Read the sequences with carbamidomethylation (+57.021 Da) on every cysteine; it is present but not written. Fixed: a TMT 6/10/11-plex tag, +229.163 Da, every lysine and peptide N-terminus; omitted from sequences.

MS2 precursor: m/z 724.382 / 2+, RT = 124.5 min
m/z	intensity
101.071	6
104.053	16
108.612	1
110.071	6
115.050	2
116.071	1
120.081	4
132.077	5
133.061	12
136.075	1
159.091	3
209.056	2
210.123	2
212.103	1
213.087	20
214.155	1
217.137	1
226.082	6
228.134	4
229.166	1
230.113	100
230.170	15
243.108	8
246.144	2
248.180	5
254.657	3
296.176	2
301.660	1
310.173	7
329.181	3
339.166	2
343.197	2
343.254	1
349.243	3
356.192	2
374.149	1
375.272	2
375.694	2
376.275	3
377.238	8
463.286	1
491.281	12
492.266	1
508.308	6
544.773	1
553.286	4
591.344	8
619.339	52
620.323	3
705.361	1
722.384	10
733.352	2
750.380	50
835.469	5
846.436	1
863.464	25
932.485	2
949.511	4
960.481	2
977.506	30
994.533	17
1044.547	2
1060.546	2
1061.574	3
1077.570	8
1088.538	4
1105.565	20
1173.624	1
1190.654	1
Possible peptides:
#1 FNQMLNQIPN: 0.99
PTMs: only the fixed ones | Formula: C61[13C]4H103N16[15N]O18S | Calculated mass: 1446.7492 Da | Intensity explained: 80% | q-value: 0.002 | Taxon: Mus musculus | Observed mass: 1446.749 Da | Specificity: one end was not made by the enzyme | Residues the ladder does not order: none
Identified fragments:
101.071  imm. Q
104.053  imm. M
115.050  y1-H2O+
120.081  imm. F
133.061  y1+
212.103  y2-H2O+
213.087  y2-NH3+
228.134  int. LN
230.113  y2+
230.170  whole tag
243.108  int. NQ
343.197  y3+
349.243  a1+
356.192  int. LNQ
374.149  int. NQM
377.238  b1+
463.286  a2+
491.281  b2+
591.344  a3+
619.339  b3+
722.384  a4+
733.352  b4-NH3+
750.380  b4+
835.469  a5+
846.436  b5-NH3+
863.464  b5+
949.511  a6+
960.481  b6-NH3+
977.506  b6+
1077.570  a7+
1088.538  b7-NH3+
1105.565  b7+

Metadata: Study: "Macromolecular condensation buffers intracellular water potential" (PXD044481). The sample material stems from Mus musculus. Sample conditions: material: primary lung fibroblasts; tmt channels: control, hypoosmotic, hyperosmotic, low temperature, high temperature (duplicates) mixed in one run. The digest was prepared with trypsin. Spectra were acquired by HCD fragmentation; the instrument was Q Exactive.